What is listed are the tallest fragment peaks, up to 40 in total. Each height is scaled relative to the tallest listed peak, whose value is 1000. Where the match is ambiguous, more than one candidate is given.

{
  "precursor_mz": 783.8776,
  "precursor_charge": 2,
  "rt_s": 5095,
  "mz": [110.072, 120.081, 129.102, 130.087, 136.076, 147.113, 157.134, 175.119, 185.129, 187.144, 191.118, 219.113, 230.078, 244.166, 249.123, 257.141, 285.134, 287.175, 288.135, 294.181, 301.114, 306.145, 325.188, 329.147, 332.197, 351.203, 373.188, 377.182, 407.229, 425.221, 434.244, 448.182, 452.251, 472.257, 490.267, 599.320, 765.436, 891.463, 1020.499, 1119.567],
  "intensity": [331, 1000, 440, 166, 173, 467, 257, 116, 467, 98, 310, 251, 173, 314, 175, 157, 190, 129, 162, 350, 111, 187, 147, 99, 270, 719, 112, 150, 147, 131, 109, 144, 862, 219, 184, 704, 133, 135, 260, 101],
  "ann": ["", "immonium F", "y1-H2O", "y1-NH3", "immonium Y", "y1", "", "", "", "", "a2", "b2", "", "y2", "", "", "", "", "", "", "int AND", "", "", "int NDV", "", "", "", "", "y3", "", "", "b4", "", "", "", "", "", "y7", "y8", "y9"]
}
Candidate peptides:
* FANDVELQQDYPK (0.99)
Modified residues: none
Monoisotopic mass: 1565.7362 Da
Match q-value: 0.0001
Source protein: MIF4G domain-containing protein (ifg-1, A0A486WX07)
Protein positions: 1039-1051
Observed mass: 1565.741 Da

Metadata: Species listed for the study: Caenorhabditis elegans and Homo sapiens. Proteins were cut into peptides with trypsin. Spectra from Q Exactive HF, fragmentation method HCD.